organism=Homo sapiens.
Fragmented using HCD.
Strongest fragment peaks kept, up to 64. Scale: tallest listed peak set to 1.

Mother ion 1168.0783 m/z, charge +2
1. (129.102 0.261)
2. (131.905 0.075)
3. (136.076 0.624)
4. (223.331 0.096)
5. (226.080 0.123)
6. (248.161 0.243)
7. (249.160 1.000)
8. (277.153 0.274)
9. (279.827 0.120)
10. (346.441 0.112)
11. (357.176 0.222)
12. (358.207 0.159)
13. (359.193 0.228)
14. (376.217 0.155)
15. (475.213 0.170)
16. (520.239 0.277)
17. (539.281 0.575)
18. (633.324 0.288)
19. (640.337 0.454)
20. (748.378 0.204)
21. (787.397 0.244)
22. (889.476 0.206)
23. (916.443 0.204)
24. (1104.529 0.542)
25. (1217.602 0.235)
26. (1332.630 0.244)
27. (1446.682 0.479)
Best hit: YIENLKQNDISTEFTYQTK
Reliability: 99%
Other possibilities: n/a
Modified residues: none; Mass error: +1.8 ppm; Backbone bonds with an ion: 13 of 18; From protein: Ribokinase (RBKS, Q9H477); Position in protein: 84-102; Taxon: Homo sapiens; Residues whose order the peaks leave open: Y1-I2, E3-N4, K6-Q7, S11-T12, T18-K19
Interpreted peaks: 248.161 = y2, 376.217 = y3, 539.281 = y4, 640.337 = y5, 787.397 = y6, 916.443 = y7, 1104.529 = y9, 1217.602 = y10, 1332.630 = y11, 1446.682 = y12, 277.153 = b2, 520.239 = b4, 633.324 = b5, 889.476 = b7, 129.102 = y1-H2O, 358.207 = y3-H2O, 359.193 = y3-NH3, 249.160 = a2, 357.176 = int(IEN), 136.076 = imm(Y)